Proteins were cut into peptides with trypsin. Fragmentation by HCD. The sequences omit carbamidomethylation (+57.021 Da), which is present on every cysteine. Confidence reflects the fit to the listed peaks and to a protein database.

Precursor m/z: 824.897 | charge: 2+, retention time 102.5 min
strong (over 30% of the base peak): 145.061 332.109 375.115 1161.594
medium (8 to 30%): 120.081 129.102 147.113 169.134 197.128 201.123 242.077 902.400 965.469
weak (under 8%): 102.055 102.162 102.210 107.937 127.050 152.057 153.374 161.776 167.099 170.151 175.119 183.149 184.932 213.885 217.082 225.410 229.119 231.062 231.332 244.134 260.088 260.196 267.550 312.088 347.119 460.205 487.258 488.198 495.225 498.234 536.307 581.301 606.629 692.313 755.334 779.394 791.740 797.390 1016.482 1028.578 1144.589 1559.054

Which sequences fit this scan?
{"[Carbamyl]-TDDIPVWDQEFLK": 0.99}

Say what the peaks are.
ion	m/z
imm(E)	102.055
imm(F)	120.081
y(1)-H2O	129.102
b(1)	145.061
y(1)	147.113
internal PV-CO	169.134
internal PV	197.128
internal DI-CO	201.123
internal DI	229.119
internal DD	231.062
b(2)-H2O	242.077
b(2)	260.088
y(2)	260.196
a(3)	347.119
b(3)	375.115
a(4)	460.205
b(4)	488.198
internal PVWD	498.234
y(4)	536.307
y(9)++	581.301
internal PVWDQE	755.334
y(6)	779.394
y(7)	965.469
y(9)	1161.594

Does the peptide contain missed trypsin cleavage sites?
None present.

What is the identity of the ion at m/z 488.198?
The identity of the m/z 488.198 peak is b(4): the first 4 residues (TDDI), charge 1+.

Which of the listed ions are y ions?
y1, y2, y4, y6, y7 and y9.

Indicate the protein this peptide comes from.
S-phase kinase-associated protein 1 (SKP1, P63208), residues 82 to 94.